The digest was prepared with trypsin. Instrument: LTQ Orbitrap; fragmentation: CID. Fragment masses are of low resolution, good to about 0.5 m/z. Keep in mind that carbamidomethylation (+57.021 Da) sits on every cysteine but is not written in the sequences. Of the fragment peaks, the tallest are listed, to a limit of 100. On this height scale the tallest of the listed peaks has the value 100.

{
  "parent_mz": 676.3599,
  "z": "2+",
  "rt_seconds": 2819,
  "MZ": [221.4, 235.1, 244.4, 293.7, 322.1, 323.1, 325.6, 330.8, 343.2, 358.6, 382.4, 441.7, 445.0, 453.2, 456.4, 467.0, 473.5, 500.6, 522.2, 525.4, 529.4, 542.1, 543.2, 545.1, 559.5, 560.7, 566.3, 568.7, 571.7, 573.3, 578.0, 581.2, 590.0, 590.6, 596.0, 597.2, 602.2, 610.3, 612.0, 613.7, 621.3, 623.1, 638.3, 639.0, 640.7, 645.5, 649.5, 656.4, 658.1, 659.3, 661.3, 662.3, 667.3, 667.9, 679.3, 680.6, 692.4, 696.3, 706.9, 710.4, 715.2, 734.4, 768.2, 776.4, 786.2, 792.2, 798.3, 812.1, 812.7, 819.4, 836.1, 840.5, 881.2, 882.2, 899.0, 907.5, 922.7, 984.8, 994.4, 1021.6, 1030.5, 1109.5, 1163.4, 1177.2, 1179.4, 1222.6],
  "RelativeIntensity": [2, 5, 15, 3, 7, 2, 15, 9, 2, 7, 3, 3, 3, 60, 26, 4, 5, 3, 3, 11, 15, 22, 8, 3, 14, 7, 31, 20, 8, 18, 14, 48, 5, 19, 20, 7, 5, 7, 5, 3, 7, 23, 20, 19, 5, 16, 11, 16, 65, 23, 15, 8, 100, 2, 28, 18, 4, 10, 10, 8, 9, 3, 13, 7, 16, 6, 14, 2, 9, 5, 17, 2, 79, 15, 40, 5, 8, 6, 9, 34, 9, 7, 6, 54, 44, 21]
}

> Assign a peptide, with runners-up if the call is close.
TAGTNDLLIMFR
ID confidence: almost certain
Lower-ranked matches: none

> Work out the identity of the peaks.
322.1 y2
330.8 b4
445.0 b5
453.2 y3
542.1 b6-H2O
566.3 y4
661.3 y5-H2O
662.3 y5-H2O M+1
667.3 precursor-H2O++
679.3 y5
768.2 b8-H2O
786.2 b8
907.5 y7
1021.6 y8
1030.5 b10
1179.4 y10

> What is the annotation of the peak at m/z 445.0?
m/z 445.0: b5, the first 5 residues (TAGTN), charge 1+.

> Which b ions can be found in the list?
b4, b5, b8 and b10.